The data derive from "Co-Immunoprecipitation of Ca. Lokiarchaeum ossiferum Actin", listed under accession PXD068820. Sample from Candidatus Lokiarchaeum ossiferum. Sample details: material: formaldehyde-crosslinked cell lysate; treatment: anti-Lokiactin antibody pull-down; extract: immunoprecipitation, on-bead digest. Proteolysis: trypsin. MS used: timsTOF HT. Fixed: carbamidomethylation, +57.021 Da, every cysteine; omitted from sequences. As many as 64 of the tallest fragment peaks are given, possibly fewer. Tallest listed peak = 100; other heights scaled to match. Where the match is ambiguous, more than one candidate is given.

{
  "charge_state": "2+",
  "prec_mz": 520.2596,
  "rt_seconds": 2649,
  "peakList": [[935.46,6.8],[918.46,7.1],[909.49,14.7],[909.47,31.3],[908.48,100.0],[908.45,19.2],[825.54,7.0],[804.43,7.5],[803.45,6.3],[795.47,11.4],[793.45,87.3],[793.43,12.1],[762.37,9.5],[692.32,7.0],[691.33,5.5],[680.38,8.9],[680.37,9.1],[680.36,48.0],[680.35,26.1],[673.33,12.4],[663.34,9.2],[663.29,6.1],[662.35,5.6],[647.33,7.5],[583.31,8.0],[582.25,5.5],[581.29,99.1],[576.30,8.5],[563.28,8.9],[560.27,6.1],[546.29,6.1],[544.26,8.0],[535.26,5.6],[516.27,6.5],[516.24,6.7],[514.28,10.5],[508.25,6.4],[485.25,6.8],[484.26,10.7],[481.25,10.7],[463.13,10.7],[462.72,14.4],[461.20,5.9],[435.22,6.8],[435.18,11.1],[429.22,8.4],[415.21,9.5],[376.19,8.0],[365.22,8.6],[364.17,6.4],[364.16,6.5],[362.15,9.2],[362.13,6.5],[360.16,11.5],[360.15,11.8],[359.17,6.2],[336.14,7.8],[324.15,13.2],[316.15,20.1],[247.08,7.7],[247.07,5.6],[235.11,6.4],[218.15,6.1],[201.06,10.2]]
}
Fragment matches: 218.15: y2, 247.07: b2, 360.16: b3, 365.22: y3, 560.27: b5, 563.28: y5-H2O, 581.29: y5, 662.35: y6-H2O, 663.34: y6-NH3, 680.36: y6, 793.45: y7, 908.48: y8
Rank 1: MDLVTDFAK, very high, 99%
Modifications: none | Theoretical neutral mass: 1038.5056 Da | Explained intensity: 44% | Backbone bonds with an ion: 7 of 8 | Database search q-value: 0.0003 | Organism: Candidatus Lokiarchaeum | Order taken from the database: A8-K9